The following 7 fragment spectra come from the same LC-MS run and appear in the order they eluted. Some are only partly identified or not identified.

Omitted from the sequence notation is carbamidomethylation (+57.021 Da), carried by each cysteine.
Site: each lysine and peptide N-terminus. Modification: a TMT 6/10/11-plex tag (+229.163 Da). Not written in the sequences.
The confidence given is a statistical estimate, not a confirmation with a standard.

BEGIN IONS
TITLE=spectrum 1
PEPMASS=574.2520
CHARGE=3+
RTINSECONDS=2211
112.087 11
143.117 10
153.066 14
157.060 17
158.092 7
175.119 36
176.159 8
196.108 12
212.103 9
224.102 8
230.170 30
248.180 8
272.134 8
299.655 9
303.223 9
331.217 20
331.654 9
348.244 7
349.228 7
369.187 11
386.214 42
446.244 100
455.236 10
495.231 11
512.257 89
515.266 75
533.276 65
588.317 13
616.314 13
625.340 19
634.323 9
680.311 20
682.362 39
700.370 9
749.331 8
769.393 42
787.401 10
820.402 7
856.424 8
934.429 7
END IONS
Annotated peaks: y1 +R (175.119); y3 +PN (386.214); b1 +T (331.217); y1-NH3 (158.092); y2-NH3 (272.134); y3-NH3 (369.187); y4-H3PO4 (455.236); y5-H3PO4 (512.257); y6-H3PO4 (625.340); y7-H3PO4 (682.362); y8-H3PO4 (769.393); y9-H3PO4 (856.424); b3-NH3 (515.266); b5-NH3 (749.331); a1 (303.223); int(PN) (212.103); imm R-NH3 (112.087); whole tag (230.170)
Peptide matches: {"TNSM(ox)SSSGLGS(ph)PNR at M+1": "tentative", "TN(deam)S(ph)M(ox)SSSGLGSPNR": "doubtful"}

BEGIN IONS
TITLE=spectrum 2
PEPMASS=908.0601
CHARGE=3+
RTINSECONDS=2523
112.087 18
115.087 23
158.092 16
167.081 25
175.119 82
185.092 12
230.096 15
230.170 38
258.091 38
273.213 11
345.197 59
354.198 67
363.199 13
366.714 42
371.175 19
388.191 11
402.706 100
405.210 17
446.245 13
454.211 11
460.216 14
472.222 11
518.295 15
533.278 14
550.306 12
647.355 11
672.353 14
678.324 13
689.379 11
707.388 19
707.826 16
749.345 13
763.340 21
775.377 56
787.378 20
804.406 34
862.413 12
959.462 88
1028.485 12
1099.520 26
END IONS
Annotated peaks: y1 +R (175.119); y3 +TE (405.210); y4 +I (518.295); y5 +C (678.324); y6 +P (775.377); y6++ (388.191); y7 +S (862.413); y8 +P (959.462); b1 +D (345.197); b2 +T (446.245); b3 +S (533.278); b4 +R (689.379); b5 +N(deam) (804.406); b5++ (402.706); y1-NH3 (158.092); y9-H2O (1028.485); y10-H2O (1099.520); b4-NH3 (672.353); b5-NH3 (787.378); int(SP-H2O) (167.081); int(SP) (185.092); int(PC-CO) (230.096); int(PC) (258.091); int(PCI) (371.175); int(TSRN(deam)) (460.216); int(PCIT) (472.222); imm R-NH3 (112.087); whole tag (230.170)
Peptide matches: {"DTSRN(deam)CS(ph)ASTSQASPSPCITER": "tentative", "DTSRNCSASTSQAS(ph)PSPCITER at M+1": "doubtful"}

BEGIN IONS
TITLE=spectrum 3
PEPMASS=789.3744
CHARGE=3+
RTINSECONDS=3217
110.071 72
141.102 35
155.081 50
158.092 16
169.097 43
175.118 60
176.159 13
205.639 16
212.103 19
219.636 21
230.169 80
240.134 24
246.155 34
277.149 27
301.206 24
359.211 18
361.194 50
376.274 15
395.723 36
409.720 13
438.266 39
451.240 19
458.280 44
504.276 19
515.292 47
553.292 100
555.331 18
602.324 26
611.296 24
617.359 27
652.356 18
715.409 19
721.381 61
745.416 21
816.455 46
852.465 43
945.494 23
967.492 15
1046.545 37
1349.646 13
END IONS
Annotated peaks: y1 +R (175.118); y4 +TVE (504.276); y5 +L (617.359); y6 +Q (745.416); y7 +A (816.455); y8 +E (945.494); y9 +T (1046.545); y12 +STD (1349.646); b1 +A (301.206); b2 +H (438.266); b2++ (219.636); b3 +D (553.292); b3++ (277.149); b4 +V (652.356); y1-NH3 (158.092); b5-H3PO4 (721.381); b5-H3PO4++ (361.194); b6-H3PO4++ (409.720); imm H (110.071); whole tag (230.169)
Peptide matches: {"AHDVS(ph)PTSTDTEAQLTVER": "confident"}
Explained intensity: 58%

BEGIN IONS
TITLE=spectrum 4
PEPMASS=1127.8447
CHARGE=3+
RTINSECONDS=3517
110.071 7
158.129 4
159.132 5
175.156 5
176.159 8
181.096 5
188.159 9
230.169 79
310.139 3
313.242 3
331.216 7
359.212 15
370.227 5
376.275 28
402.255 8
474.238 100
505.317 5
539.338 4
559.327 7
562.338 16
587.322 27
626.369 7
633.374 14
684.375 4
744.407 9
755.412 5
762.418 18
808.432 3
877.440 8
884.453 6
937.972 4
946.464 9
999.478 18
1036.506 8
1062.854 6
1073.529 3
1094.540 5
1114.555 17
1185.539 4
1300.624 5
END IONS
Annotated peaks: y1 +K (376.275); y2 +E (505.317); y3 +G (562.338); y4 +A (633.374); y5 +E (762.418); y6 +D (877.440); b1 +E (359.212); b2 +D (474.238); b3 +L (587.322); b4 +P (684.375); b5 +A (755.412); b6 +E (884.453); b7 +N(deam) (999.478); b9 +GE (1185.539); y5-H2O (744.407); y7-H2O (946.464); y9-H2O (1114.555); a1 (331.216); a3 (559.327); whole tag (230.169)
Peptide matches: {"EDLPAEN(deam)GETKT(ph)EES(ph)PASDEAGEK": "tentative", "EDLPAENGETKTEES(ph)PAS(ph)DEAGEK at M+1": "doubtful", "EDLPAENGETKT(ph)EESPAS(ph)DEAGEK at M+1": "doubtful"}

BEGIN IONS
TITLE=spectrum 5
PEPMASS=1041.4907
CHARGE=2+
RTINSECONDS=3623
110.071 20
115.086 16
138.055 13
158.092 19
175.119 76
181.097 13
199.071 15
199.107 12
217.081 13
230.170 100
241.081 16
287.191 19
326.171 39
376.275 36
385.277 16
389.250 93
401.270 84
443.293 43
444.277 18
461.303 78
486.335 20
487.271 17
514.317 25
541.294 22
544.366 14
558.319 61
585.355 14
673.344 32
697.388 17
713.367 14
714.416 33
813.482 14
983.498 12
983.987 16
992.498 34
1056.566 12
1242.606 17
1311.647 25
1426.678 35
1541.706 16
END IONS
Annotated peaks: y1 +R (175.119); y3 +LT (389.250); y6 +PLD (714.416); y7 +V (813.482); y9 +EN (1056.566); b1 +G (287.191); b2 +R (443.293); b3 +N(deam) (558.319); b4 +D (673.344); y1-NH3 (158.092); y6-NH3 (697.388); y12-H3PO4 (1311.647); y13-H3PO4 (1426.678); y14-H3PO4 (1541.706); b3-NH3 (541.294); precursor-H3PO4++ (992.498); int(PLD) (326.171); whole tag (230.170)
Peptide matches: {"GRN(deam)DS(ph)GEENVPLDLTR": "fairly confident"}
Explained intensity: 58%

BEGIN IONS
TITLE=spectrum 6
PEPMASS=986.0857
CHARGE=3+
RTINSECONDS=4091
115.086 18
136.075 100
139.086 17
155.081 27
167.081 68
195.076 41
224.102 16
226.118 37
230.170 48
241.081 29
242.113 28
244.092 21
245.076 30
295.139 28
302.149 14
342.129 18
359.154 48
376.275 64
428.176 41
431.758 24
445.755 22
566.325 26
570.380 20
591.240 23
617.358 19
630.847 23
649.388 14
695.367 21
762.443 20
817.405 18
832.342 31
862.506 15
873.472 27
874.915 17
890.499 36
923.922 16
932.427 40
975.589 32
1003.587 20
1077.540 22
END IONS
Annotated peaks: y3 +PQD (359.154); b4 (762.443); b5 +Q (890.499); b5++ (445.755); b6 +I (1003.587); b7++ +Q (566.325); b8++ +E (630.847); b9++ +E (695.367); b11++ +ED (817.405); b12++ +D (874.915); b13++ +D (932.427); y2-H2O (244.092); y2-NH3 (245.076); y3-NH3 (342.129); y4-H3PO4 (428.176); y5-H3PO4 (591.240); y8-H3PO4 (832.342); b3-NH3 (617.358); b5-NH3 (873.472); b13-NH3++ (923.922); a5 (862.506); a6 (975.589); int(PG) (155.081); int(PGS-H2O) (224.102); int(PQ) (226.118); int(PGS) (242.113); imm Y (136.075); whole tag (230.170)
Peptide matches: {"RTFQQIQEEEDDDYPGSYS(ph)PQD": "fairly confident"}
Explained intensity: 69%

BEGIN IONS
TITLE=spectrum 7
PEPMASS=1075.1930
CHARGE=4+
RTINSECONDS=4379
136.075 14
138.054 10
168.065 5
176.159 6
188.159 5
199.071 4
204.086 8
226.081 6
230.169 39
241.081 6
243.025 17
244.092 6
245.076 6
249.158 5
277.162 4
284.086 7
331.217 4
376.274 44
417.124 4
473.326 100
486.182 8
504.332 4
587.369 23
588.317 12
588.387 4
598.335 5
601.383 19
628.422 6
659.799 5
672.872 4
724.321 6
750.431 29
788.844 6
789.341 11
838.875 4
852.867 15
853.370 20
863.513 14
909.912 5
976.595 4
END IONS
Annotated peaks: y1 +K (376.274); y2 +P (473.326); y3 +N (587.369); y4 +Y (750.431); y5 +I (863.513); y6 +I (976.595); b1 +T (331.217); b9++ (659.799); b10++ +E (724.321); b11++ +E (788.844); b12++ +Q (852.867); int(EN-H2O) (226.081); int(EN) (244.092); int(ED) (245.076); imm Y (136.075); whole tag (230.169); b12++ isotope (853.370)
Peptide matches: {"TGEEREEEEEEQIS(ph)ES(ph)ES(ph)EDEENEIIYNPK": "leaning"}

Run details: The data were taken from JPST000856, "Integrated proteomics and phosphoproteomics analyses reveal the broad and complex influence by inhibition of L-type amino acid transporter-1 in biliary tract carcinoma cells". Sampled organism(s): Homo sapiens. Four biliary tract cancer cell lines were treated with the LAT1-specific inhibitor JPH203 to examine changes in protein expression and phosphorylation signalling. Treated and control samples of each cell line were labelled with tandem mass tags and analysed as whole proteome and as IMAC-enriched phosphoproteome, each labelled set split into several fractions. Experimental condition: strain: KKU-100; material: biliary tract cancer cells; extract: IMAC phosphopeptide enrichment. Protein cleavage by trypsin. Instrument used: Q Exactive.